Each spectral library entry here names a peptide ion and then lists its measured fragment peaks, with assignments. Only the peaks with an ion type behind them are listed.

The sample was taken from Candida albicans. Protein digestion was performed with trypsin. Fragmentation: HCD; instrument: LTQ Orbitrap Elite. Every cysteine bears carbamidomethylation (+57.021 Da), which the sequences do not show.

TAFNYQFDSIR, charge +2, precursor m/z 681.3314
101.072 9 imm. Q
120.082 100 imm. F
136.077 11 imm. Y
145.098 48 a2
158.093 2 y1-NH3
173.093 34 b2
175.120 17 y1
191.119 5 int AF-CO
219.114 3 int AF
234.124 4 int FN-CO
250.120 6 int NY-CO
262.120 20 int FN
278.116 3 int NY
288.204 3 y2
292.131 5 int YQ
302.152 3 b3-H2O
320.162 6 b3
333.156 3 int AFN
375.237 27 y3
406.175 2 int NYQ
417.180 2 b4-NH3
425.184 5 int FNY
434.205 2 b4
490.265 11 y4
597.273 2 b5
637.334 32 y5
747.386 4 y6-H2O
748.369 7 y6-NH3
765.393 30 y6
928.457 31 y7
1025.473 5 y8-NH3
1042.500 29 y8
1172.544 5 y9-NH3
1189.572 17 y9
Posterior probability: 0.99

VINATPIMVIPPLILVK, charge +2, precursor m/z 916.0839
129.103 21 y1-H2O
147.114 7 y1
185.166 37 a2
213.161 27 b2
269.126 25 int NAT-H2O
287.137 13 int NAT
299.174 8 int INA
308.198 13 int IPP
327.204 33 b3
342.186 22 int PIM
359.267 4 y3
370.246 4 a4
398.243 16 b4
421.284 22 int IPPL
441.256 30 int PIMV
472.353 4 y4
481.280 7 b5-H2O
499.291 9 b5
534.368 20 int PPLIL
554.341 13 int PIMVI
633.438 16 int PPLILV
682.492 4 y6
779.544 100 y7
892.630 14 y8
991.696 8 y9
1122.742 12 y10
1332.877 31 y12
Posterior probability: 0.99

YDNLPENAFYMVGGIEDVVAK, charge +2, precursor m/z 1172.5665
120.082 12 imm. F
129.103 11 y1-H2O
130.087 5 y1-NH3
136.076 67 imm. Y
147.114 11 y1
199.109 6 int PE-CO
200.141 21 y2-H2O
218.151 19 y2
227.104 18 int PE
228.135 8 int NL
230.078 9 int DN
251.104 14 a2
279.099 53 b2
317.220 19 y3
341.147 29 int PEN
343.163 6 int DNL
357.178 4 int GGIE
365.148 6 a3
393.143 100 b3
412.185 26 int PENA
416.289 13 y4
478.233 23 a4
506.229 12 b4
531.319 7 y5
559.256 14 int PENAF
642.348 6 y6-H2O
660.362 11 y6
722.316 10 int PENAFY
830.474 10 y8
887.489 56 y9
900.372 5 b8-NH3
917.407 6 b8
919.959 5 y17(2+)
986.561 23 y10
1117.603 23 y11
1280.666 27 y12
1427.736 17 y13
1498.777 9 y14
1499.776 10 y14 isotope
1838.910 33 y17
Posterior probability: 0.99

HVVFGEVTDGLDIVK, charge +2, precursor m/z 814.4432
102.056 10 imm. E
110.072 79 imm. H
120.082 30 imm. F
129.103 24 y1-H2O
130.087 14 y1-NH3
147.114 26 y1
201.125 9 int VT
209.141 100 a2
237.136 80 b2
246.182 13 y2
318.194 37 b3-H2O
336.205 28 b3
644.402 15 y6
669.340 7 b6
768.410 6 b7
860.486 7 y8
1145.612 10 y11
1269.618 11 b12
1292.686 17 y12
1391.748 34 y13
Posterior probability: 0.99

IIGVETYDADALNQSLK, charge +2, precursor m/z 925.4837
129.103 100 y1-H2O
130.087 23 y1-NH3
136.076 45 imm. Y
147.114 36 y1
199.182 94 a2
227.177 58 b2
270.183 15 int IGV
284.199 65 b3
286.143 15 int GVE
387.190 21 int GVET
589.329 49 y5
888.484 20 y8
959.523 27 y9
1074.543 34 y10
1237.616 26 y11
1338.662 31 y12
1467.705 24 y13
1623.804 21 y15
Posterior probability: 0.99